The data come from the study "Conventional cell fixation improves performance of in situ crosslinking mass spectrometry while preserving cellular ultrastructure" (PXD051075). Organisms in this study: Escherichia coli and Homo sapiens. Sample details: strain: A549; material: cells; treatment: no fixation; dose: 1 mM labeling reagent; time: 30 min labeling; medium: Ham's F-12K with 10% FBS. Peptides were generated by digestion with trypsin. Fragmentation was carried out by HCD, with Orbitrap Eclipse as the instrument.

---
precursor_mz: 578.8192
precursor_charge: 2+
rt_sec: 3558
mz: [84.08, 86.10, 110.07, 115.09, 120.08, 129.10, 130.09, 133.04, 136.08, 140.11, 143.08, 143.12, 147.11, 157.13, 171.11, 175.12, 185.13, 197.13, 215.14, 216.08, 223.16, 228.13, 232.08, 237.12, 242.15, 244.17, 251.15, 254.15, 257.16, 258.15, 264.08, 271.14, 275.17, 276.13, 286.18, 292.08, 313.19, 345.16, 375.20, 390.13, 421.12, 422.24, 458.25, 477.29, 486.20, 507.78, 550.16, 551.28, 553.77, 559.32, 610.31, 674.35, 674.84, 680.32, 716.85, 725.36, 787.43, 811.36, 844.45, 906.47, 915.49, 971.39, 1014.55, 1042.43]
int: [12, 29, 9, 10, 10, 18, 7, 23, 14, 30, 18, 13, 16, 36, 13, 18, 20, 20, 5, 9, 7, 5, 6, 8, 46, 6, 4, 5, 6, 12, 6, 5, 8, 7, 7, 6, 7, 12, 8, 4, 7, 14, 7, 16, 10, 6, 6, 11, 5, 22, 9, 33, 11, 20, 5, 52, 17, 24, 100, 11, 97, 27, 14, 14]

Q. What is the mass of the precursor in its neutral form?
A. That works out to 1155.624 Da: (m/z − 1.00728) × 2.

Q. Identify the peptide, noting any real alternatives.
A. AAVAGLDK(+56.03)AER (90%)

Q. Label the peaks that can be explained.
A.
- imm L/I, 86.10
- a(2), 115.09
- b(2), 143.08
- int(AV-CO), 143.12
- int(AV), 171.11
- y(1), 175.12
- int(VAG), 228.13
- b(3), 242.15
- b(4), 313.19
- y(3), 375.20
- y(8)(2+), 458.25
- y(9)(2+), 507.78
- y(4), 559.32
- y(5), 674.35
- y(6), 787.43
- y(7), 844.45
- y(8), 915.49
- y(9), 1014.55

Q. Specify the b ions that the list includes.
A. b2, b3 and b4.